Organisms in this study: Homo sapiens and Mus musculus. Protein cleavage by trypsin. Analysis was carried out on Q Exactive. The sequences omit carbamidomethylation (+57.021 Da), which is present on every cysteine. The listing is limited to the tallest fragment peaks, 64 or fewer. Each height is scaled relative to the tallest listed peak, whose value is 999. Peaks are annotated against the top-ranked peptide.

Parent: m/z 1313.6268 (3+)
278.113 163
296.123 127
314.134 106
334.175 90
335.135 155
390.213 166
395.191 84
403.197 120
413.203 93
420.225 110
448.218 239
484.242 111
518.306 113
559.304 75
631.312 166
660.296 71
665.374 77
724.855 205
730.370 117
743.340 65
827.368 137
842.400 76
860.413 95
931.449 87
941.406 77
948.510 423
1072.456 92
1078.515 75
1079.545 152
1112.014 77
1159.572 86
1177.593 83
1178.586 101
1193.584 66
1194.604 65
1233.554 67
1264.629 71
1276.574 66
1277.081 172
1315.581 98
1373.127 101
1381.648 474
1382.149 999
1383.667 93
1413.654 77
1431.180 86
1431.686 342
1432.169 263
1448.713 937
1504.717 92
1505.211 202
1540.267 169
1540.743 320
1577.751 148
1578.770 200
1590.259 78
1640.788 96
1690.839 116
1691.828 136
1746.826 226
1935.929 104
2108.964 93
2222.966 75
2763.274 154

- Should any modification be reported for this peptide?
  Modifications to report: none.

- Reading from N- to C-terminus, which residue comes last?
  K (lysine).

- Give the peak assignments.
  y3 +GWK 390.213 | y4 +K 518.306 | y5 +F 665.374 | y7 +PW 948.510 | y8 +M 1079.545 | y9 +N 1193.584 | y10 +A 1264.629 | y12 +PS 1448.713 | y12++ 724.855 | y13 +E 1577.751 | y14 +L 1690.839 | y16 +NM 1935.929 | y22++ 1276.574 | y24++ +PI 1381.648 | y25++ +V 1431.180 | y26++ +F 1504.717 | b3 +IGY 334.175 | b4 +N 448.218 | b6 +PD 660.296 | b8 +TV 860.413 | b9 +A 931.449 | b10 +F 1078.515 | b11 +V 1177.593 | y12-NH3 1431.686 | y24-NH3++ 1373.127 | b7-H2O 743.340 | b8-H2O 842.400 | b11-H2O 1159.572 | a4 420.225 | int(YN) 278.113 | int(PDT-H2O) 296.123 | int(PDT) 314.134 | int(GYN) 335.135 | int(PDTV) 413.203 | int(PDTVA) 484.242 | int(PWFK) 559.304 | int(PDTVAF) 631.312 | b11 iso1 1178.586 | y22++ iso1 1277.081 | y24++ iso1 1382.149 | y26++ iso1 1505.211 | y14 iso1 1691.828

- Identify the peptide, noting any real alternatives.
  IGYNPDTVAFVPISGWNGDNMLEPSANMPWFKGWK
ID confidence: confident

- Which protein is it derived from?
  Elongation factor 1-alpha 1 (EEF1A1, P68104, Homo sapiens), residues 181 to 215; the same sequence is also encoded elsewhere (other genes: 2).